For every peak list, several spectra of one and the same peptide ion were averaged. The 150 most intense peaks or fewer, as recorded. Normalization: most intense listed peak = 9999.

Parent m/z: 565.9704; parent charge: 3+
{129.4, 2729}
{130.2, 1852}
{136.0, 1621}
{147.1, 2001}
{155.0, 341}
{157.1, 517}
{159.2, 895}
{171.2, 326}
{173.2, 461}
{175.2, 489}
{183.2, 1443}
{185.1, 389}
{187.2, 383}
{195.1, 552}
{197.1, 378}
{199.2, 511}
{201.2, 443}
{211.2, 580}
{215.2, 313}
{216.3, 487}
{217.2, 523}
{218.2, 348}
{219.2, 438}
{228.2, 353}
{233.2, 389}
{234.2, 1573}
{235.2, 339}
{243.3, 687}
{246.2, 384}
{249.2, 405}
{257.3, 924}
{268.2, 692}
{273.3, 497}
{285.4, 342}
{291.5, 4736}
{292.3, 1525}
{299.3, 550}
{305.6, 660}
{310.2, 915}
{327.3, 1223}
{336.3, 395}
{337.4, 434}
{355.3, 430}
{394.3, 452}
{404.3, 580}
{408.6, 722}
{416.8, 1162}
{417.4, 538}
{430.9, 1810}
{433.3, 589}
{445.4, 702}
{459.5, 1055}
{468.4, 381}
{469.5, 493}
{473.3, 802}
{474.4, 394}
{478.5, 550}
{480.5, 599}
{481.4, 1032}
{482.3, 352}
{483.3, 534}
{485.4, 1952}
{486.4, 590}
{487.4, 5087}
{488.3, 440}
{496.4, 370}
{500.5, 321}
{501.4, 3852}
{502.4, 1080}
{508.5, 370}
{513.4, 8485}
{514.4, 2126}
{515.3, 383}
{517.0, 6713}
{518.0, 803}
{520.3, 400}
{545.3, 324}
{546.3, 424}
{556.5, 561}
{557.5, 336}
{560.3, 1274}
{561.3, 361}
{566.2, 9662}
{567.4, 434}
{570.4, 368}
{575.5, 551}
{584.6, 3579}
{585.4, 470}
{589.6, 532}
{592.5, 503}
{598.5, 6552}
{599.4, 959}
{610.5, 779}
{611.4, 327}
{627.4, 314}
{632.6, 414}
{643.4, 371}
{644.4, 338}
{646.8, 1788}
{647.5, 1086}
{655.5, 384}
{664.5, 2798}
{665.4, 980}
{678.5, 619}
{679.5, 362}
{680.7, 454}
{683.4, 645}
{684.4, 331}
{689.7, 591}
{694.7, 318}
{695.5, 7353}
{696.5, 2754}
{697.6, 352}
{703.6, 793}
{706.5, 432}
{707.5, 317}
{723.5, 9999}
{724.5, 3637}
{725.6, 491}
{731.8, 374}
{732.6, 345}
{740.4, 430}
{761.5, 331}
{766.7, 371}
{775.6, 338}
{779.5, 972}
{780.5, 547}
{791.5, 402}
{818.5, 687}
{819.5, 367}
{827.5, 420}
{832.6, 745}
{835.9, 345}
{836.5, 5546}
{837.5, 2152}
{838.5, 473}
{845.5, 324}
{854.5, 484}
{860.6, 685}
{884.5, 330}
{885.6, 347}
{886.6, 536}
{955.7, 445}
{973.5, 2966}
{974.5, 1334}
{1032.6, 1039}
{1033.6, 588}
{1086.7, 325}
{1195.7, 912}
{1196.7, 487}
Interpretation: RGLWPLHGDYPLGSK (0.99)
PTMs: none
Theoretical neutral mass: 1694.8893 Da
Intensity explained: 56%
Labelled peaks:
- 130.2: y1-NH3
- 147.1: y1
- 159.2: W immonium
- 216.3: y2-H2O
- 234.2: y2
- 257.3: b4(2+)
- 273.3: y3-H2O
- 299.3: a3
- 327.3: b3
- 404.3: y4
- 430.9: b7(2+)
- 459.5: b8(2+)
- 485.4: a4
- 487.4: y9(2+)
- 496.4: b4-NH3
- 501.4: y5
- 502.4: y5 M+1
- 513.4: b4
- 514.4: b4 M+1
- 517.0: b9(2+)
- 560.3: p-H2O(3+)
- 598.5: b10(2+)
- 610.5: b5
- 611.4: b5 M+1
- 646.8: b11(2+)
- 664.5: y6
- 665.4: y6 M+1
- 695.5: a6
- 706.5: b6-NH3
- 723.5: b6
- 724.5: b6 M+1
- 779.5: y7
- 780.5: y7 M+1
- 836.5: y8
- 837.5: y8 M+1
- 860.6: b7
- 973.5: y9
- 974.5: y9 M+1
- 1032.6: b9
- 1033.6: b9 M+1
- 1086.7: y10
- 1195.7: b10
- 1196.7: b10 M+1

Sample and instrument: Material from Zea mays was analysed. For these spectra the fragmentation method was HCD. Fragments were measured at unit resolution, so match them within 0.5 m/z.